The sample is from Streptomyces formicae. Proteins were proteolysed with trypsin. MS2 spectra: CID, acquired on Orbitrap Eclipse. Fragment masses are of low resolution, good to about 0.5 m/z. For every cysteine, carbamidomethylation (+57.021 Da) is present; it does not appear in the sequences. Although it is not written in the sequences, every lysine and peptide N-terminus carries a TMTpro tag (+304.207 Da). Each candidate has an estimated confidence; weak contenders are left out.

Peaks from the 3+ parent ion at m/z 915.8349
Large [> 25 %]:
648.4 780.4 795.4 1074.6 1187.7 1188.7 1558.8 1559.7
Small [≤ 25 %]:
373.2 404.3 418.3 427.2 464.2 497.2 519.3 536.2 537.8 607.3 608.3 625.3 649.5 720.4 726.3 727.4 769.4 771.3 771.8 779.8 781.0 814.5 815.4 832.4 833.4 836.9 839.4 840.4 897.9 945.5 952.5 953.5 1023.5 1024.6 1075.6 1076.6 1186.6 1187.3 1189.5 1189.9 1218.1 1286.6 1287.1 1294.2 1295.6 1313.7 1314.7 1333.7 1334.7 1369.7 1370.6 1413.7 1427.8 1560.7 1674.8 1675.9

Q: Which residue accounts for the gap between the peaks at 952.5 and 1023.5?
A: The gap equals 71.0 and corresponds to alanine (A), which has a residue mass of 71.0.

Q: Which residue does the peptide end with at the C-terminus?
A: Arginine, symbol R.

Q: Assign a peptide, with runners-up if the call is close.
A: {"LTEPSIEIPQFYALLTQNAHR": "near certain, 99%"}

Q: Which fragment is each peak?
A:
| m/z | ion |
|---|---|
| 497.2 | y4 |
| 625.3 | y5 +Q |
| 726.3 | y6 +T |
| 839.4 | y7 +L |
| 952.5 | y8 +L |
| 1023.5 | y9 +A |
| 1186.6 | y10 +Y |
| 1333.7 | y11 +F |
| 1558.8 | y13 +PQ |
| 779.8 | y13^2 |
| 836.9 | y14^2 +I |
| 418.3 | b1 +L |
| 519.3 | b2 +T |
| 648.4 | b3 +E |
| 832.4 | b5 +PS |
| 945.5 | b6 +I |
| 1074.6 | b7 +E |
| 1187.7 | b8 +I |
| 1559.7 | b11 +PQF |
| 1286.6 | b20^2 |
| 607.3 | y5-H2O |
| 814.5 | b5-H2O |
| 649.5 | b3 M+1 |
| 815.4 | b5-H2O M+1 |
| 953.5 | y8 M+1 |
| 1075.6 | b7 M+1 |
| 1188.7 | b8 M+1 |
| 1334.7 | y11 M+1 |
| 1560.7 | b11 M+1 |

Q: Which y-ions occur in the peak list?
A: y4, y5, y6, y7, y8, y9, y10, y11, y13 and y14.

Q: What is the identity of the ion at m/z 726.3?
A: The peak at m/z 726.3 belongs to y6, i.e. the last 6 residues (TQNAHR), charge 1+.

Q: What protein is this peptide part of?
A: SseB protein C-terminal domain-containing protein (KY5_5628, A0A291QGK5), residues 157 to 177.

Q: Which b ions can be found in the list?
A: b1, b2, b3, b5, b6, b7, b8, b11 and b20.